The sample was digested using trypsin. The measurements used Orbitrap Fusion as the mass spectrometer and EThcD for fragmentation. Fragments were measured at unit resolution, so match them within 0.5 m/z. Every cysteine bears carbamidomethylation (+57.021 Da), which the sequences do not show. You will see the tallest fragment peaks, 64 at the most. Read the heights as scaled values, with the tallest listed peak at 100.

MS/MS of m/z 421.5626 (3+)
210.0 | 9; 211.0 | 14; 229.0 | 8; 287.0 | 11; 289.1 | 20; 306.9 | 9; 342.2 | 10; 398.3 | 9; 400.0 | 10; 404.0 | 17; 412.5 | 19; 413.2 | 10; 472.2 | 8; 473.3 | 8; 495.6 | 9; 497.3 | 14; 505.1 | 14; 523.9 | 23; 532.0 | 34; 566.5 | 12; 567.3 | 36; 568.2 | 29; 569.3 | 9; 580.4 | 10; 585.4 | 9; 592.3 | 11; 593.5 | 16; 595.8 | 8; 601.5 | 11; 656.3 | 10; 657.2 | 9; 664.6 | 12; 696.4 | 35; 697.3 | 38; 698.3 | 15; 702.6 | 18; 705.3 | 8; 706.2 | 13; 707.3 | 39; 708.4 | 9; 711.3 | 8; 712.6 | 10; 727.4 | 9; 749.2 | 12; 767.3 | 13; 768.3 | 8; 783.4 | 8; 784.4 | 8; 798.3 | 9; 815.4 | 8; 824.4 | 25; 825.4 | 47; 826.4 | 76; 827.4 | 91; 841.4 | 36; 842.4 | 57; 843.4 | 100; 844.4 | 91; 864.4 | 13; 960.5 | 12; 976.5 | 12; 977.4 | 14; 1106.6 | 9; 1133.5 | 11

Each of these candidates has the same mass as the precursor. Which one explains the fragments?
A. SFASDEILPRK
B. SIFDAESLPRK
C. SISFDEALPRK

SISFDEALPRK, listed as C.

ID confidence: 0.98
Labelled peaks: {"z2": 287.0, "z4": 497.3, "z9²⁺": 523.9, "y9²⁺": 532.0, "c5 or c10²⁺": 567.3, "z10²⁺": 580.4, "c6": 696.4, "z6": 697.3, "c7": 767.3, "b9": 960.5, "c9": 977.4, "c10": 1133.5}